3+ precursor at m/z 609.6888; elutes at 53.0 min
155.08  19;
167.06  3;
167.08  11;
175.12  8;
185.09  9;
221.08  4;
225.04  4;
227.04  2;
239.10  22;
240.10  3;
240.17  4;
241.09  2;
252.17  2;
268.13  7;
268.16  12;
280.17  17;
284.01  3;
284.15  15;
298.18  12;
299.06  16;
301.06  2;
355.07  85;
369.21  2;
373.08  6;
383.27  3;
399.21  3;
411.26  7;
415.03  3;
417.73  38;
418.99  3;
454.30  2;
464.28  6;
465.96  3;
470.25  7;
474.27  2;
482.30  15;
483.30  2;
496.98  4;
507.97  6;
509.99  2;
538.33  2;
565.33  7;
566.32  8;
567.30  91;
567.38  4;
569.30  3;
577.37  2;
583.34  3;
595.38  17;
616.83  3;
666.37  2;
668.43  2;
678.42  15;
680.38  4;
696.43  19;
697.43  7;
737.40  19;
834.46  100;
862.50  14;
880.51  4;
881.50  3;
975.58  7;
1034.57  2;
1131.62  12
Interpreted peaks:
y1+	175.12
y3+	399.21
y4+	470.25
y5+	567.30
y5++	284.15
y6+	680.38
y7+	737.40
y7++	369.21
y8+	834.46
y8++	417.73
y9++	474.27
y10+	1034.57
y11+	1131.62
y11++	566.32
y12++	616.83
b2+	185.09
b3+	298.18
b4+	411.26
b5+	482.30
b6+	595.38
b7+	696.43
b9+	880.51
b2-H2O+	167.08
b3-H2O+	280.17
b5-H2O+	464.28
b6-H2O+	577.37
b7-H2O+	678.42
b9-H2O+	862.50
b10-H2O+	975.58
a4+	383.27
a5+	454.30
internal-PG	155.08
internal-LPG	268.16
internal-PSLPGL	565.33
Assignment: PSLLALTPSLPGLPASHR 0.99
Formula: C83H139N23O23; Calculated monoisotopic mass: 1826.0414 Da; Share of listed intensity explained: 71%; Cleavages seen: 15 of 17; Protein: Ventral anterior homeobox 2 (VAX2, Q9UIW0); Residues the ladder does not order: P1-S2, S16-H17

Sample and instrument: The biological material was derived from Homo sapiens. The peptide ions were fragmented by HCD.